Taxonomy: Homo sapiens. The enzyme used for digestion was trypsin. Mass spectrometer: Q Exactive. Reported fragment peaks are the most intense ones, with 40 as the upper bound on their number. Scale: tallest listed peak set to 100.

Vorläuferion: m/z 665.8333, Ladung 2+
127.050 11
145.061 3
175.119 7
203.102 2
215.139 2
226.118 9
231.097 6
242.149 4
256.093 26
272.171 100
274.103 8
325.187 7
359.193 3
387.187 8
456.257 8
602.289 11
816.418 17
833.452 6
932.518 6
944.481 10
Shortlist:
1) [+43.0058]-TELQTITNDPR [highly likely, 90%]
Modified residues: carbamylation on the N-terminus
Calculated mass: 1329.6525 Da
Cleavages seen: 7 of 10
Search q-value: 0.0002
From protein: Collagen alpha-3(VI) chain (COL6A3, P12111)
Measured neutral mass: 1329.652 Da
Assigned peaks: b1+ = 145.06, y1+ = 175.12, internal TI = 215.14, internal LQ = 242.15, b2-H2O+ = 256.09, y2+ = 272.17, b2+ = 274.10, a3+ = 359.19, b3+ = 387.19, y5+ = 602.29, y7+ = 816.42